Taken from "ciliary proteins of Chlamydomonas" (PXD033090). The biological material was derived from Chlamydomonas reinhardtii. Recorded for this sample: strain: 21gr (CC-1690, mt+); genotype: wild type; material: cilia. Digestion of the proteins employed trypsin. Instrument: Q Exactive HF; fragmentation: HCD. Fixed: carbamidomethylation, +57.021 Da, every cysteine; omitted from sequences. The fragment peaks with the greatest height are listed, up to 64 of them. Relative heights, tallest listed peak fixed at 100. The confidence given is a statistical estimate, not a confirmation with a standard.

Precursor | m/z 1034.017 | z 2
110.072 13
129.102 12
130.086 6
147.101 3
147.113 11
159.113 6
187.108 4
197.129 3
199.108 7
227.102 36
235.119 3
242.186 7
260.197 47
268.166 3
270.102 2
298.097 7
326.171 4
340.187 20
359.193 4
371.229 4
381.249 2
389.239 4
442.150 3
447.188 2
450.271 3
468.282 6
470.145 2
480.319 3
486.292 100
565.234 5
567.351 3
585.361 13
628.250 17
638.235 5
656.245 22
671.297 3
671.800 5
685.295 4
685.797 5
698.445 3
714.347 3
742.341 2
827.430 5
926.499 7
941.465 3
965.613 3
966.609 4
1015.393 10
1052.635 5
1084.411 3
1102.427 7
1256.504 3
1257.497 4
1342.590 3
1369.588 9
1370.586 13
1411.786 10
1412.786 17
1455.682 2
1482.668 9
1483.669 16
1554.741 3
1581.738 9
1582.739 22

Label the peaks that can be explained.
147.113 is y1; 260.197 is y2; 389.239 is y3; 486.292 is y4; 585.361 is y5; 698.445 is y6; 1052.635 is y10; 1411.786 is y13; 187.108 is b2; 656.245 is b6; 1015.393 is b9; 1102.427 is b10; 1256.504 is b12; 1369.588 is b13; 685.295 is b13^2; 1482.668 is b14; 1581.738 is b15; 129.102 is y1-18; 130.086 is y1-17; 242.186 is y2-18; 371.229 is y3-18; 468.282 is y4-18; 567.351 is y5-18; 638.235 is b6-18; 1084.411 is b10-18; 159.113 is a2; 628.250 is a6; 197.129 is int. VP; 199.108 is int. PE-28; 227.102 is int. PE; 235.119 is int. HP; 268.166 is int. PGL; 270.102 is int. CH-28; 298.097 is int. CH; 326.171 is int. VPE; 340.187 is int. PEL; 381.249 is int. PGLI; 447.188 is int. PFDS; 470.145 is int. GDCH; 480.319 is int. PGLIV; 110.072 is imm(H); 685.797 is b13^2 isotope; 1257.497 is b12 isotope; 1370.586 is b13 isotope

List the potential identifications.
SVGDCHPFDSPGLIVPELK (0.99)

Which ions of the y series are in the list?
y1, y2, y3, y4, y5, y6, y10 and y13.

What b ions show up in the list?
b2, b6, b9, b10, b12, b13, b14 and b15.